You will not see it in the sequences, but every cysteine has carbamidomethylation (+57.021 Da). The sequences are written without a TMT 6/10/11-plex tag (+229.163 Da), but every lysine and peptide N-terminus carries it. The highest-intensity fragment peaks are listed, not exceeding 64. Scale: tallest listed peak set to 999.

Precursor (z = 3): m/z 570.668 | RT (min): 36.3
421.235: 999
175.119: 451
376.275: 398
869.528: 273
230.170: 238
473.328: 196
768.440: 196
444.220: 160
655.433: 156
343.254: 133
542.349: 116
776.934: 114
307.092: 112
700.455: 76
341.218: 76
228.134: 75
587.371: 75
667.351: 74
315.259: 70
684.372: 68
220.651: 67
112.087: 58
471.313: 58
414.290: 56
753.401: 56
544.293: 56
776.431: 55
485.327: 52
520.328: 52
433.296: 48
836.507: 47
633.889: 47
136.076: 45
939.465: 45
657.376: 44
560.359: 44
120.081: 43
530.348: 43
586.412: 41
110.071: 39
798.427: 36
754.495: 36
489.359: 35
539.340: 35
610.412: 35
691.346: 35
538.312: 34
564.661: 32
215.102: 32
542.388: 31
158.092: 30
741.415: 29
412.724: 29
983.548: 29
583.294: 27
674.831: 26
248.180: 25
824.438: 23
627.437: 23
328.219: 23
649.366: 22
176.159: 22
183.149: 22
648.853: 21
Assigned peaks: 112.087 = imm R-NH3; 158.092 = y1-NH3; 175.119 = y1; 215.102 = internal VD; 230.170 = tag ion; 315.259 = a1; 341.218 = internal AGLV; 343.254 = b1; 412.724 = y8-NH3²⁺; 414.290 = b2; 421.235 = y8²⁺; 444.220 = y4; 485.327 = b3; 542.349 = b4; 564.661 = precursor-H2O³⁺; 583.294 = y5-NH3; 627.437 = a5; 633.889 = b11²⁺; 648.853 = y13²⁺; 655.433 = b5; 684.372 = y14²⁺; 753.401 = y7-NH3; 754.495 = b6; 768.440 = b14²⁺; 824.438 = y8-NH3; 869.528 = b7; 939.465 = y9-NH3
Best hit: LAAGLVDAGLRPGDR - firm
Modifications: only the fixed ones
Elemental formula: C71[13C]4H129N22[15N]O22
Bond coverage: 9 of 14

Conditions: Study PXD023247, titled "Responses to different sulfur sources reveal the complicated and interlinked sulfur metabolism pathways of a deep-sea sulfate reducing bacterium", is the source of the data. Source species: Oceanidesulfovibrio marinus. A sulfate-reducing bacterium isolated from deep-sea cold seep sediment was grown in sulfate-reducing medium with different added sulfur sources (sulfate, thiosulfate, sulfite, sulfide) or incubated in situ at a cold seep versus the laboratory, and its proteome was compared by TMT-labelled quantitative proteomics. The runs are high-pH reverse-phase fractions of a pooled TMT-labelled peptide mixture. Sample conditions: run type: fraction series; strain: CS1; material: cells. Proteolysis was carried out with trypsin. Fragmentation: HCD; instrument: Q Exactive Plus.